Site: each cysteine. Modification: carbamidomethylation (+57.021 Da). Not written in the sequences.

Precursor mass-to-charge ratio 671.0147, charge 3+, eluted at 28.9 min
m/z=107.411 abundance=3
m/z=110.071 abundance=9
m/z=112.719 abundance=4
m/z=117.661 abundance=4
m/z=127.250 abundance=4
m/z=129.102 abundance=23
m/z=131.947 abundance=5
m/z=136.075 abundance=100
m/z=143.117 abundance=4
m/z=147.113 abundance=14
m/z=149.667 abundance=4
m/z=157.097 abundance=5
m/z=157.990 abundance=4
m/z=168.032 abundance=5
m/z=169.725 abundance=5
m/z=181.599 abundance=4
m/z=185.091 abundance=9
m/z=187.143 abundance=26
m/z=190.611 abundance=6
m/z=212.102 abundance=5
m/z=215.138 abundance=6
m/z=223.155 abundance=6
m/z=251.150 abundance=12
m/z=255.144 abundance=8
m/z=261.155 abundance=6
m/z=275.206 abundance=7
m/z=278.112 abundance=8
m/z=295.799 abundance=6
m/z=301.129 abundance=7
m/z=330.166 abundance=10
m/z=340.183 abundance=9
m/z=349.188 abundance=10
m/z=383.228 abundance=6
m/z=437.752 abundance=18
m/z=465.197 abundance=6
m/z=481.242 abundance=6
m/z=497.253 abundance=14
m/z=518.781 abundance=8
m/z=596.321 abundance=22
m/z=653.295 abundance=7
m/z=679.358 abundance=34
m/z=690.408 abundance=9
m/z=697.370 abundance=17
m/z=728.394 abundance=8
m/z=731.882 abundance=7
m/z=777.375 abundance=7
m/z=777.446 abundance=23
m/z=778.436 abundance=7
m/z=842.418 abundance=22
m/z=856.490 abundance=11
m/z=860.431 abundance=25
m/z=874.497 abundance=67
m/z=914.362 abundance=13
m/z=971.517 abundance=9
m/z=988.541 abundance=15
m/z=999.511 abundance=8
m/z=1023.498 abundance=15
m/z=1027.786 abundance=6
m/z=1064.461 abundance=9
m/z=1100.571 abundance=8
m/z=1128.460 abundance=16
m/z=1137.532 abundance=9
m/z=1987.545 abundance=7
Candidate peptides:
1. HIM(ox)VVTYYNPSSGTGIKK, secure
Formula: C90H143N23O27S
Calculated monoisotopic mass: 2010.0244 Da
Mass error: -1.1 ppm
Explained intensity: 68%
Order not shown by the fragments: H1-I2, M3-V4, S12-I16
Matched peaks:
m/z=107.411 abundance=3 assignment=unknown
m/z=110.071 abundance=9 assignment=immonium H
m/z=112.719 abundance=4 assignment=unknown
m/z=117.661 abundance=4 assignment=unknown
m/z=127.250 abundance=4 assignment=unknown
m/z=129.102 abundance=23 assignment=y1-H2O
m/z=131.947 abundance=5 assignment=unknown
m/z=136.075 abundance=100 assignment=immonium Y
m/z=143.117 abundance=4 assignment=unknown
m/z=147.113 abundance=14 assignment=y1
m/z=149.667 abundance=4 assignment=unknown
m/z=157.097 abundance=5 assignment=int. PS-CO
m/z=157.990 abundance=4 assignment=unknown
m/z=168.032 abundance=5 assignment=unknown
m/z=169.725 abundance=5 assignment=unknown
m/z=181.599 abundance=4 assignment=unknown
m/z=185.091 abundance=9 assignment=int. PS
m/z=187.143 abundance=26 assignment=unknown
m/z=190.611 abundance=6 assignment=unknown
m/z=212.102 abundance=5 assignment=int. NP
m/z=215.138 abundance=6 assignment=unknown
m/z=223.155 abundance=6 assignment=a2
m/z=251.150 abundance=12 assignment=b2
m/z=255.144 abundance=8 assignment=unknown
m/z=261.155 abundance=6 assignment=unknown
m/z=275.206 abundance=7 assignment=y2
m/z=278.112 abundance=8 assignment=int. YN
m/z=295.799 abundance=6 assignment=unknown
m/z=301.129 abundance=7 assignment=unknown
m/z=330.166 abundance=10 assignment=unknown
m/z=340.183 abundance=9 assignment=b6-H2O++
m/z=349.188 abundance=10 assignment=b6++
m/z=383.228 abundance=6 assignment=unknown
m/z=437.752 abundance=18 assignment=y9++
m/z=465.197 abundance=6 assignment=unknown
m/z=481.242 abundance=6 assignment=unknown
m/z=497.253 abundance=14 assignment=b4
m/z=518.781 abundance=8 assignment=unknown
m/z=596.321 abundance=22 assignment=b5
m/z=653.295 abundance=7 assignment=unknown
m/z=679.358 abundance=34 assignment=b6-H2O
m/z=690.408 abundance=9 assignment=y7
m/z=697.370 abundance=17 assignment=b6
m/z=728.394 abundance=8 assignment=unknown
m/z=731.882 abundance=7 assignment=unknown
m/z=777.375 abundance=7 assignment=unknown
m/z=777.446 abundance=23 assignment=y8
m/z=778.436 abundance=7 assignment=unknown
m/z=842.418 abundance=22 assignment=b7-H2O
m/z=856.490 abundance=11 assignment=y9-H2O
m/z=860.431 abundance=25 assignment=b7
m/z=874.497 abundance=67 assignment=y9
m/z=914.362 abundance=13 assignment=unknown
m/z=971.517 abundance=9 assignment=y10-NH3
m/z=988.541 abundance=15 assignment=y10
m/z=999.511 abundance=8 assignment=unknown
m/z=1023.498 abundance=15 assignment=b8
m/z=1027.786 abundance=6 assignment=unknown
m/z=1064.461 abundance=9 assignment=unknown
m/z=1100.571 abundance=8 assignment=unknown
m/z=1128.460 abundance=16 assignment=unknown
m/z=1137.532 abundance=9 assignment=b9
m/z=1987.545 abundance=7 assignment=unknown

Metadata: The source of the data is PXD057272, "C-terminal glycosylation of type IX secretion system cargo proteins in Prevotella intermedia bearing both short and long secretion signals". Organism of origin: Prevotella intermedia ATCC 25611 = DSM 20706. The sample: strain: ATCC 25611; medium: brain-heart infusion and tryptic soy broth with hemin, vitamin K and cysteine; time: 24 h growth. Protein digestion was performed with trypsin. Spectra from Orbitrap Fusion Lumos.